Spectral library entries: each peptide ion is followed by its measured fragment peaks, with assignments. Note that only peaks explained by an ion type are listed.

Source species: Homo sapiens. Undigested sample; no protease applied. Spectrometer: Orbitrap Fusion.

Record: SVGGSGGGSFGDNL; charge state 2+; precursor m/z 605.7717
86.095	67	imm L/I
114.091	9	y1-H2O
120.080	52	imm F
132.102	26	y1
159.112	100	a2
173.055	10	int GD
187.107	40	b2
229.118	11	y2-NH3
246.144	25	y2
301.151	10	b4
370.172	10	b5-H2O
388.184	11	b5
401.167	9	y4-NH3
418.194	17	y4
484.216	9	b7-H2O
502.228	10	b7
541.237	12	b8-H2O
548.240	9	y5-NH3
565.260	30	y5
628.269	29	b9-H2O
646.277	24	b9
652.294	11	y6
766.343	10	y8
775.338	25	b10-H2O
793.347	39	b10
823.356	18	y9
850.367	15	b11
910.392	10	y10
947.391	10	b12-H2O
965.396	82	b12
1006.427	9	y12-H2O
1024.434	36	y12
1061.426	10	b13-H2O
1062.420	26	b13-NH3
1079.439	63	b13
Est. probability: 99%